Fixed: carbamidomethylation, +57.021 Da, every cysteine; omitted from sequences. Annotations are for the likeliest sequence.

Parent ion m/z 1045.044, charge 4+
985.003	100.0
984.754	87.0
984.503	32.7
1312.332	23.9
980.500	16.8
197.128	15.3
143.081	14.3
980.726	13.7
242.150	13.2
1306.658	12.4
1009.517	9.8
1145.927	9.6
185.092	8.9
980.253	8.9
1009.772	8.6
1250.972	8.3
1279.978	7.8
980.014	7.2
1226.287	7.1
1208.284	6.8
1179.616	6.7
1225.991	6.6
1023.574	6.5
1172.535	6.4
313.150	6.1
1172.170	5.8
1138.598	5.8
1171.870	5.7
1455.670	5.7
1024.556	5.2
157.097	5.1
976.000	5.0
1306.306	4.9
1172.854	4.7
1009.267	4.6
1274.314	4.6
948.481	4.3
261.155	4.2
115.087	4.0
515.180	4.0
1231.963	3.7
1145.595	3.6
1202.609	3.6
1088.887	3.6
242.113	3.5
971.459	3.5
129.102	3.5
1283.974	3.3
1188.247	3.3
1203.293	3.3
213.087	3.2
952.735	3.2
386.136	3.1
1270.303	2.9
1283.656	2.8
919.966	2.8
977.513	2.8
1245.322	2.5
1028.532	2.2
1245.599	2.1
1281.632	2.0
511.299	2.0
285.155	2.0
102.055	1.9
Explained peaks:
261.16,y2
511.30,y4
1023.57,y18++
1088.89,y28+++
1145.60,y30+++
1208.28,y32+++
1231.96,y33+++
1250.97,y34+++
1279.98,y35+++
1312.33,y36+++
984.50,y36++++
1009.27,y37++++
143.08,b2
242.15,b3
1179.62,b34+++
129.10,y1-H2O
115.09,a2
102.06,immonium E
984.75,y36++++ M+1
985.00,y36++++ M+2
1009.52,y37++++ M+1
1009.77,y37++++ M+2
1145.93,y30+++ M+1
Candidate: AAVPSGASTGIYEALELRDNDKTRYMGKGVSKAVEHINK at M+1 (very likely, 85%); or AAVPSGASTGIYEALELRDN[Deamidated]DKTRYMGKGVSKAVEHINK (long shot, 5%)
Deamidation and a 13C precursor both add about 1 Da.
Mods: none | Theoretical neutral mass: 4175.1433 Da | Explained intensity: 62% | Cleavages seen: 12 of 38 | Source protein: Alpha-enolase (ENO1, P06733) | Position in protein: 33-71 | Measured neutral mass: 4176.147 Da (M+1 peak) | Residues the ladder does not order: S8-T9, G10-I11, Y12-D21, K22-V34, H36-I37, N38-K39

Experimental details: Source organism: Homo sapiens. Experimental condition: material: cell lysate; method: SILAC, Q Exactive; silac pair: MCF-10A vs MCF-7. Proteins were proteolysed with trypsin. For these spectra the fragmentation method was HCD.